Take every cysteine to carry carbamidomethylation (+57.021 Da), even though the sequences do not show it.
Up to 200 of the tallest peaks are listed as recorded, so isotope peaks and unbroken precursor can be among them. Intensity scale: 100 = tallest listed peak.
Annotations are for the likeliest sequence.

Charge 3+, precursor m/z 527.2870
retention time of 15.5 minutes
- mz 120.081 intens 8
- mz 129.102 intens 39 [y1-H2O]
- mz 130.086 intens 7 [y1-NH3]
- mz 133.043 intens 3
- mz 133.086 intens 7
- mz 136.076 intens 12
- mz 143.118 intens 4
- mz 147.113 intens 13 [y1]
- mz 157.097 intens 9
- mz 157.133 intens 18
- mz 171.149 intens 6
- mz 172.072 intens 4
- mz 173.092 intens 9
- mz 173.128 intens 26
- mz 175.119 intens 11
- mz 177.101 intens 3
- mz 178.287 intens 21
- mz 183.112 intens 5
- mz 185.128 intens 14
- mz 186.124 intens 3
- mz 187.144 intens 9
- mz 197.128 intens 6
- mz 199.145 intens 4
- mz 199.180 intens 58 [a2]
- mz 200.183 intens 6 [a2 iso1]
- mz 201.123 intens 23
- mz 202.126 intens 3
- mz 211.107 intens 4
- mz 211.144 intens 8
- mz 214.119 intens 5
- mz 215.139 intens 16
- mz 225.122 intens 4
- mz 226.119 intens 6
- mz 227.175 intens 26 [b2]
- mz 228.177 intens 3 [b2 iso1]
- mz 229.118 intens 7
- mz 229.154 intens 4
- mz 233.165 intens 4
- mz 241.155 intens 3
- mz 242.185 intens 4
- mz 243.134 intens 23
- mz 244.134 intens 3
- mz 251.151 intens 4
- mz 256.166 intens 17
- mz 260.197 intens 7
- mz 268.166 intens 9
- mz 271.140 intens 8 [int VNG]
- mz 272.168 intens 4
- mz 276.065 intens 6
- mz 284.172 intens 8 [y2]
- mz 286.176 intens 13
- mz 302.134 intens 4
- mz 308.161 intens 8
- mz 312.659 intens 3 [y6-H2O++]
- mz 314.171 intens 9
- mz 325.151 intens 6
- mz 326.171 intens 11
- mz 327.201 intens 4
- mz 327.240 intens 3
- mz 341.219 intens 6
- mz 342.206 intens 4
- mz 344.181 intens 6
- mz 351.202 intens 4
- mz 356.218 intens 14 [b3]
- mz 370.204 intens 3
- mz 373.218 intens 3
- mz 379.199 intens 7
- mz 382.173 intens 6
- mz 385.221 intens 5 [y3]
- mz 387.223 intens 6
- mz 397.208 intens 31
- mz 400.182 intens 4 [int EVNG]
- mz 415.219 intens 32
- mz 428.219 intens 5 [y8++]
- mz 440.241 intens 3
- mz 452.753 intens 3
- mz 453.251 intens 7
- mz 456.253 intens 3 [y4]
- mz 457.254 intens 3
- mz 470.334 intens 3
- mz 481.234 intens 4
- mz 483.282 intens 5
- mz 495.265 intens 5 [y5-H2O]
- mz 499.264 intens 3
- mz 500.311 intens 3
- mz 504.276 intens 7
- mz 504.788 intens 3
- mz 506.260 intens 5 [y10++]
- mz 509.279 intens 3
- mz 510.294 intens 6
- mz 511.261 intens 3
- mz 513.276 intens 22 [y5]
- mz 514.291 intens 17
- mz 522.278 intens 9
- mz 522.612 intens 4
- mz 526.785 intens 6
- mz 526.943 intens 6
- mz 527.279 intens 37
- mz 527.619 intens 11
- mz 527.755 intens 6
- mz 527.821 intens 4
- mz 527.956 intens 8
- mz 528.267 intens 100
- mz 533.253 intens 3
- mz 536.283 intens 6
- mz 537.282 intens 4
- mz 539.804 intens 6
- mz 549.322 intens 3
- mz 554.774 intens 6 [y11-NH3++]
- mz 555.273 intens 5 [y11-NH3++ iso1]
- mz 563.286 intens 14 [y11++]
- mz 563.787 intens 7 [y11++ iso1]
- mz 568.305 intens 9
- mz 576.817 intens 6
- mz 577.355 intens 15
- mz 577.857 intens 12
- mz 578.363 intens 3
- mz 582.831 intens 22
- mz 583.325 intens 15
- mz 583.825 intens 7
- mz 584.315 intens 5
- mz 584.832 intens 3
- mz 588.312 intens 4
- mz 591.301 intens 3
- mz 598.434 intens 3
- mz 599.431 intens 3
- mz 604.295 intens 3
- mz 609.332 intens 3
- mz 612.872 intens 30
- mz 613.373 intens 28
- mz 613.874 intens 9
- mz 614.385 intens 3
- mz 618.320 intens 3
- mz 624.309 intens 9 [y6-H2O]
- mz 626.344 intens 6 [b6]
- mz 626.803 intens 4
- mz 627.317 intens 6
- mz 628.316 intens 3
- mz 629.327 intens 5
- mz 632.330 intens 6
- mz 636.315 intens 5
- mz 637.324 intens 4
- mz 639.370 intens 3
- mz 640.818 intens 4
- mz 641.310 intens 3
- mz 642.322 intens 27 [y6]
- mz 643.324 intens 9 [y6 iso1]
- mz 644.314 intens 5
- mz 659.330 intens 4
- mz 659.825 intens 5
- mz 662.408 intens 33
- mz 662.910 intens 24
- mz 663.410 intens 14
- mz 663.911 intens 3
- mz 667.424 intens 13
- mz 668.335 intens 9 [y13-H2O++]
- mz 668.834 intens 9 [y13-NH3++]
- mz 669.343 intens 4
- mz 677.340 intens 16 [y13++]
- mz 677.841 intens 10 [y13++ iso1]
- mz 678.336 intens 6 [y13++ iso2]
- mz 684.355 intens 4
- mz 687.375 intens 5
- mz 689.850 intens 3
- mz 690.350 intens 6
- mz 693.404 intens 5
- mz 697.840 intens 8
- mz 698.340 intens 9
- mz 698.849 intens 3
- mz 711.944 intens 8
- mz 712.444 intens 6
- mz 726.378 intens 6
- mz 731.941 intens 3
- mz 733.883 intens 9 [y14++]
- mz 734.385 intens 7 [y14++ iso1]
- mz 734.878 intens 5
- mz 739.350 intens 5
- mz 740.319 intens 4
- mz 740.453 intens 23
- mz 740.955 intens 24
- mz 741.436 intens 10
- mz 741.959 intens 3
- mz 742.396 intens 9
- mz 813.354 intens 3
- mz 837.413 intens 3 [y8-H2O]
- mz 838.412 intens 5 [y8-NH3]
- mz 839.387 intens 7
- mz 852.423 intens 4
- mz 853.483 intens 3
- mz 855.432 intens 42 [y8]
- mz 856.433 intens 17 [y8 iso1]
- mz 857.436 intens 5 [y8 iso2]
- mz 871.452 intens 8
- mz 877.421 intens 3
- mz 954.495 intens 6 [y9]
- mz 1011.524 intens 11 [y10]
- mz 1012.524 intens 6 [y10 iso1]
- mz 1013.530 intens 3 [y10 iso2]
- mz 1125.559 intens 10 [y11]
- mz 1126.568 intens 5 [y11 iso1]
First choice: ILEVNGVNVEGATHK
Match confidence: 0.99
Monoisotopic mass: 1578.8366 Da; Mass error: +1.6 ppm; Intensity explained: 27%; Cleavages seen: 13 of 14; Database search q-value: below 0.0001; Order not fixed by the main ion series: N8-V9

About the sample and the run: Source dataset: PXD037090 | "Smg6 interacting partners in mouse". Derived from Mus musculus. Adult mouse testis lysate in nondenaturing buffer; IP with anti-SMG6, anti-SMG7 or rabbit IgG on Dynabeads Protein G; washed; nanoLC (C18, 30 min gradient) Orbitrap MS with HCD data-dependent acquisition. Sample conditions: material: chromatoid body from testis; genotype: Smg6 germ-cell conditional knockout (Ngn3-Cre); extract: DDX4 immunoprecipitation (chromatoid body isolation). Peptides were generated by digestion with trypsin. Measured on LTQ Orbitrap Elite (HCD).